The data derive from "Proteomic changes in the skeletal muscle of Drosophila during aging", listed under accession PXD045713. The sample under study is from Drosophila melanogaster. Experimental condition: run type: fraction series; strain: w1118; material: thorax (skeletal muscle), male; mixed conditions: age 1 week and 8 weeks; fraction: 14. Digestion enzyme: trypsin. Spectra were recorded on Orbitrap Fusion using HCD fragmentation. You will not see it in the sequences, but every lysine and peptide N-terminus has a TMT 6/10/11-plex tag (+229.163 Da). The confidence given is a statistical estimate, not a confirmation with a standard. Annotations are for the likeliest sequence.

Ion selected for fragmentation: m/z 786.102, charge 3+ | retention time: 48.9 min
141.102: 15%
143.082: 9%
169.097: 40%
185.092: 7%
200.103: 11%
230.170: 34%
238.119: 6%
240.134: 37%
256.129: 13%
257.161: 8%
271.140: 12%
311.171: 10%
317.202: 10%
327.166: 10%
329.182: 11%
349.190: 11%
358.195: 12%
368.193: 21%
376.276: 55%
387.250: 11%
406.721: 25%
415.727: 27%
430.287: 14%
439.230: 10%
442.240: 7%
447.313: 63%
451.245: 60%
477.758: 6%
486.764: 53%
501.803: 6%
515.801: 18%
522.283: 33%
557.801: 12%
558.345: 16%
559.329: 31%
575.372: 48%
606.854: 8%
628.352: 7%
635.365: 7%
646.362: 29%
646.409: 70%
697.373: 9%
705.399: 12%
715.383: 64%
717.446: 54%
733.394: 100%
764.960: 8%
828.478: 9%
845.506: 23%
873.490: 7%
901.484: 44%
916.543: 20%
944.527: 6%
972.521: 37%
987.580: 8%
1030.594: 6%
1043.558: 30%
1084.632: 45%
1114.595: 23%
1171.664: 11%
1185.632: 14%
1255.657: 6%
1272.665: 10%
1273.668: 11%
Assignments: 376.28 y1 | 447.31 y2 | 575.37 y3 | 646.41 y4 | 717.45 y5 | 845.51 y6 | 916.54 y7 | 987.58 y8 | 1084.63 y9 | 1171.66 y10 | 317.20 b1 | 430.29 b2 | 559.33 b3 | 646.36 b4 | 733.39 b5 | 901.48 b7 | 972.52 b8 | 1043.56 b9 | 1114.60 b10 | 1185.63 b11 | 1272.67 b12 | 558.35 y3-NH3 | 828.48 y6-NH3 | 628.35 b4-H2O | 715.38 b5-H2O | 705.40 a5 | 873.49 a7 | 944.53 a8 | 141.10 int(PA-CO) | 143.08 int(AA) | 169.10 int(PA) | 185.09 int(SP) | 200.10 int(AQ) | 238.12 int(SPA-H2O) | 240.13 int(PAA) | 256.13 int(SPA) | 271.14 int(AAQ) | 311.17 int(PAAA) | 327.17 int(SPAA) | 368.19 int(PAAQ) | 439.23 int(PAAQA) | 230.17 intact tag | 1273.67 b12 M+1
Possible identities:
1. SIESSPAAAAASPAAQAAQAK (confident, 99%)
Modified residues: only the fixed ones
Protein: Protein bangles and beads (bnb, P29746)
Precursor neutral mass: 2355.284 Da